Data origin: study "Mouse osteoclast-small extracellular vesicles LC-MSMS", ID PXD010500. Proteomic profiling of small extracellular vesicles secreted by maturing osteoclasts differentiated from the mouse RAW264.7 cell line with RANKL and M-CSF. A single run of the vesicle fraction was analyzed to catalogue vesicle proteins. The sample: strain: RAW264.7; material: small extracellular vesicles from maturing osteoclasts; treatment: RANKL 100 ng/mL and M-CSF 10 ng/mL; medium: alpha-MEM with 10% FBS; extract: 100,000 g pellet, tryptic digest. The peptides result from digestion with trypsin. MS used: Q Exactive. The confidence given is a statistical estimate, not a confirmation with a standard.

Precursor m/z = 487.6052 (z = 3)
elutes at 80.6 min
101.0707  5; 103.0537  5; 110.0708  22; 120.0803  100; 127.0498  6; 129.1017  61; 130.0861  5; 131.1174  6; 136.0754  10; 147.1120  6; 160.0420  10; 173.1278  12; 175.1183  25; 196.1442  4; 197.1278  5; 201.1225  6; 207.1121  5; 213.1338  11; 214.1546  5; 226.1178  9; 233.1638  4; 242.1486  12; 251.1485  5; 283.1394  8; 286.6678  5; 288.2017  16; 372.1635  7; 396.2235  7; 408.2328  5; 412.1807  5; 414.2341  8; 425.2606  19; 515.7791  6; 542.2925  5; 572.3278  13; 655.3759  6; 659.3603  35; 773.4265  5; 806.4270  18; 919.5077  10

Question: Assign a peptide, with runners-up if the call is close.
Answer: GDKLQLFSFHLR 99%

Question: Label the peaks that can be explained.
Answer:
120.0803	imm. F
659.3603	y5
175.1183	y1
110.0708	imm. H
425.2606	y3
806.4270	y6
288.2017	y2
572.3278	y4
242.1486	internal LQ
213.1338	y3^2
919.5077	y7
414.2341	b4
283.1394	b3-18
396.2235	b4-18
372.1635	internal SFH
655.3759	b6
515.7791	y8-17^2
251.1485	internal HL
542.2925	b5
101.0707	imm. Q
214.1546	internal LQ-28
408.2328	y3-17
286.6678	y4^2

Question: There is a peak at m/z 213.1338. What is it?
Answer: The ion y3^2 accounts for m/z 213.1338: the last 3 residues (HLR), charge 2+.